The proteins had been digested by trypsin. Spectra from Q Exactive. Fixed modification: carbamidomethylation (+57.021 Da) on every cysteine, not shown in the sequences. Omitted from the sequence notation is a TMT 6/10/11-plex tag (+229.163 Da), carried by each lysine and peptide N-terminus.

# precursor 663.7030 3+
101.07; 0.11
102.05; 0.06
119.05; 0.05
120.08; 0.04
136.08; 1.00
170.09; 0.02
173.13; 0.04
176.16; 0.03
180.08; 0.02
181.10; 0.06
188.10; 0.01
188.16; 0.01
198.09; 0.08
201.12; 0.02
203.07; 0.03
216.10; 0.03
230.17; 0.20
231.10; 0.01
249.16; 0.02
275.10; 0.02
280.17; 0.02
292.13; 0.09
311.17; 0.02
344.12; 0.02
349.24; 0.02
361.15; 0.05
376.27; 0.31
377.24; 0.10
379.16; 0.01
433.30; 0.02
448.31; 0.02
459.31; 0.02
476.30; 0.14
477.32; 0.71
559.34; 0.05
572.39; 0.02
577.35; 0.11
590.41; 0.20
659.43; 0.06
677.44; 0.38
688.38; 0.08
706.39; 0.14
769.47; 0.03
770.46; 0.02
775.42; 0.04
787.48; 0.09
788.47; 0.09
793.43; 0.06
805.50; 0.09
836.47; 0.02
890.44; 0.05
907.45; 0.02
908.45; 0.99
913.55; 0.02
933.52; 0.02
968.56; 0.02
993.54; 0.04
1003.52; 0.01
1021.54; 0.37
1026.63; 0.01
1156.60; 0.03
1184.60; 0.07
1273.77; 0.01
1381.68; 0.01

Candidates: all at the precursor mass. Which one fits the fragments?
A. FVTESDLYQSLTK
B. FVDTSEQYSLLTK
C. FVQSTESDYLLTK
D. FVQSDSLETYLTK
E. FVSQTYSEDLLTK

Candidate A, FVTESDLYQSLTK.

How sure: near certain
Fragment matches: 136.08 is immonium Y; 908.45 is b6+; 477.32 is y2+; 677.44 is y4+; 1021.54 is b7+; 376.27 is y1+; 590.41 is y3+; 230.17 is tag ion; 476.30 is b2+; 706.39 is b4+; 101.07 is immonium Q; 577.35 is b3+; 377.24 is b1+; 788.47 is y5-NH3+; 787.48 is y5-H2O+; 805.50 is y5+; 292.13 is internal YQ; 198.09 is internal QS-H2O; 688.38 is b4-H2O+; 1184.60 is b8+; 659.43 is y4-H2O+; 793.43 is b5+; 102.05 is immonium E; 890.44 is b6-H2O+; 361.15 is internal YQS-H2O; 559.34 is b3-H2O+; 120.08 is immonium F; 173.13 is internal VT-CO; 775.42 is b5-H2O+; 993.54 is a7+; 203.07 is internal SD; 216.10 is internal QS; 1156.60 is a8+; 201.12 is internal VT; 448.31 is a2+; 572.39 is y3-H2O+; 459.31 is y2-H2O+; 968.56 is y6+; 349.24 is a1+; 231.10 is internal TE; 188.10 is internal QS-CO; 379.16 is internal YQS; 1381.68 is b10-H2O+; 1003.52 is b7-H2O+